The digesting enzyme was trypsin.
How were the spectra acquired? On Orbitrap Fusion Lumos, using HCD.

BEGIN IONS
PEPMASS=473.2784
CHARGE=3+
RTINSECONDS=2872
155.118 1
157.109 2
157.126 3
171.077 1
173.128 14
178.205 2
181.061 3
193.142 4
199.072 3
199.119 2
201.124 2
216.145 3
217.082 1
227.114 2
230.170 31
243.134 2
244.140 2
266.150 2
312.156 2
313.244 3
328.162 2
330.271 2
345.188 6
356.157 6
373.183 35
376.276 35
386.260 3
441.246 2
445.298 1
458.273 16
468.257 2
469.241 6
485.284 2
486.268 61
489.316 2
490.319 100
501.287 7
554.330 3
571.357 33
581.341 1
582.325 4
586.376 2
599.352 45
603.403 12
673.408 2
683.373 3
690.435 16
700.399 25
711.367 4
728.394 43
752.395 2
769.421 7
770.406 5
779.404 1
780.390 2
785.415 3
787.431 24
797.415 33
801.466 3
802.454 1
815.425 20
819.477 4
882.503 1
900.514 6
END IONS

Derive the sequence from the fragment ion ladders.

From precursor m/z 473.2784 and charge 3+, the neutral mass comes to 1416.813 Da.

y-ion series, C-terminus onward, starting at 19.018 (water plus a proton):
y1 376.276: +357.258 = K(+229.16)
y2 490.319: +114.043 = N
y3 603.403: +113.084 = L/I
y4 690.435: +87.032 = S
y5 819.477: +129.042 = E
What remains between the final y ion and the whole peptide (MH+)? 598.34 = an open gap

The b series goes from the N-terminus, and its starting value is a proton (1.007):
b2 244.140: +243.133 = maybe R + S; order not shown
b3 373.183: +129.043 = E
b4 486.268: +113.085 = L/I
b5 599.352: +113.084 = L/I
b6 728.394: +129.042 = E
b7 815.425: +87.031 = S
Step from the final b ion to the whole peptide (MH+ - H2O): 584.39 = an open gap

That gives [243.133]ELLESLNK[TMT6plex]; these steps do not settle the rest. L stands for leucine or isoleucine, which have the same mass.

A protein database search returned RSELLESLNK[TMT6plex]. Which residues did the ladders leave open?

Gap 243.133 -> RS (243.133)
Whole peptide: calculated 1416.814 Da, measured 1416.813.

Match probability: 99%
Peak annotations: int SL-CO (173.128) | int SE-H2O (199.072) | int SL (201.124) | a2 (216.145) | int SE (217.082) | b2-NH3 (227.114) | intact tag (230.170) | int EL (243.134) | b2 (244.140) | a3 (345.188) | b3-NH3 (356.157) | b3 (373.183) | y1 (376.276) | y6-NH3 2+ (458.273) | b4-H2O (468.257) | b4-NH3 (469.241) | b4 (486.268) | y2 (490.319) | a5 (571.357) | b5-H2O (581.341) | b5-NH3 (582.325) | y3-NH3 (586.376) | b5 (599.352) | y3 (603.403) | y4-NH3 (673.408) | y4 (690.435) | a6 (700.399) | b6-NH3 (711.367) | b6 (728.394) | a7 (787.431) | b7-H2O (797.415) | y5-H2O (801.466) | y5-NH3 (802.454) | b7 (815.425) | y5 (819.477)